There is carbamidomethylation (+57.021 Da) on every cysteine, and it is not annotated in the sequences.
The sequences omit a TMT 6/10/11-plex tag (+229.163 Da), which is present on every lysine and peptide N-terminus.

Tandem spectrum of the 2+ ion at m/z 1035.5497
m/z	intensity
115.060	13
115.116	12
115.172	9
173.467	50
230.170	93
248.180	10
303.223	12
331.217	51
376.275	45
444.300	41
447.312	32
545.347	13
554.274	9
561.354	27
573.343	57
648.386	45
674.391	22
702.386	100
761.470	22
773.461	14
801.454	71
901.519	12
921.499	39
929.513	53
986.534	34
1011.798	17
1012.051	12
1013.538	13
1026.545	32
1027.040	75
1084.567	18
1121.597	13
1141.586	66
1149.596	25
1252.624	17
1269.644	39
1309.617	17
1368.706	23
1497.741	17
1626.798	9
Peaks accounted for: 702.386 (b4) | 230.170 (cleaved tag) | 1027.040 (precursor-NH3++) | 801.454 (b5) | 1141.586 (y8) | 573.343 (b3) | 929.513 (b6) | 331.217 (b1) | 376.275 (y1) | 648.386 (y4) | 444.300 (b2) | 1269.644 (y9) | 921.499 (y6) | 986.534 (b7) | 447.312 (y2) | 1026.545 (precursor-H2O++) | 561.354 (y3) | 1149.596 (b8) | 1368.706 (y10) | 674.391 (a4) | 761.470 (y5) | 1084.567 (y7) | 1252.624 (y9-NH3) | 1497.741 (y11) | 1309.617 (b9) | 773.461 (a5) | 545.347 (a3) | 1121.597 (a8) | 303.223 (a1) | 901.519 (a6) | 1626.798 (y12)
Sequences that fit:
1. TIEEVQGYCLSNAK (very strong, 99%)
Modified residues: only the fixed ones | Formula: C84[13C]8H150N20[15N]2O29S | Calculated monoisotopic mass: 2069.0869 Da | Cleavages seen: 13 of 13 | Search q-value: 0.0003 | Protein match: Tryptophan--tRNA ligase, cytoplasmic (CTHT_0061760, G0SFE5) | Species: Chaetomium thermophilum | Observed mass: 2069.085 Da | Residues whose order the peaks leave open: none

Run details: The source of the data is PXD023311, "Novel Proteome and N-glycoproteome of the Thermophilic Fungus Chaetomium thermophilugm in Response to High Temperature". Origin (species): Thermochaetoides thermophila. Conditions of this sample: strain: CGMCC 3.17990; material: mycelium; medium: CCM medium; time: 3 days growth; temperature: 30, 50 and 55 °C mixed in one TMT set; fraction: 1. enzyme=trypsin. Which instrument and fragmentation? Q Exactive Plus and HCD.